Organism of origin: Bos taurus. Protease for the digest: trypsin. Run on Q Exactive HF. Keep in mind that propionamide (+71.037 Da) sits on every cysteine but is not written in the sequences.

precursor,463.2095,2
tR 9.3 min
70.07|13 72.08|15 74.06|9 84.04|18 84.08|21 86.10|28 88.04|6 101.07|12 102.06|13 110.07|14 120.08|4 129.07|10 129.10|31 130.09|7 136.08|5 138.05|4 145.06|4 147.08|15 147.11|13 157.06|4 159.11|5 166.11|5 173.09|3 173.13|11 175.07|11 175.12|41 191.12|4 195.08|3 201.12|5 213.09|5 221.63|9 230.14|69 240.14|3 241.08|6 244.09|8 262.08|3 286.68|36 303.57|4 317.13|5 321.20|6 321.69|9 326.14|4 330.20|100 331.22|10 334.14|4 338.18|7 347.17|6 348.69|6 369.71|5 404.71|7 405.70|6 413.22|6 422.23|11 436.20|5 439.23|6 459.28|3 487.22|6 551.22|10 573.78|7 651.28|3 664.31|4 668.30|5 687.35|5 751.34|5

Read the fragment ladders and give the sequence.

Precursor m/z 463.2095, charge 2+, neutral mass 924.404 Da.

Reading the y ions from the C-terminus, with water plus a proton (19.018) as the start:
y1 175.12: +156.10 = R
y3 436.20: +261.08 = a gap that fits C(+71.04) + S, or M(+15.99) + N (order open)
y4 551.22: +115.02 = D
y5 664.31: +113.09 = L/I
y6 751.34: +87.03 = S
Remainder from the last y ion to MH+: 174.07 = possibly S + S

Putting the steps together: [174.07]SLD[261.08]R. This is not a full sequence. L is written for L/I.

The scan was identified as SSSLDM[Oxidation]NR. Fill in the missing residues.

The gap of 174.07 is SS, calculated 174.064.
The gap of 261.08 is M[Oxidation]N, calculated 261.078.
The peptide's calculated mass is 924.397 Da.

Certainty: 0.90
Ion assignments: 175.12 -> y1, 436.20 -> y3, 551.22 -> y4, 664.31 -> y5, 751.34 -> y6, 175.07 -> b2, 487.22 -> y4-CH4SO, 157.06 -> b2-H2O, 244.09 -> b3-H2O, 147.08 -> a2, 86.10 -> imm L/I, 88.04 -> imm D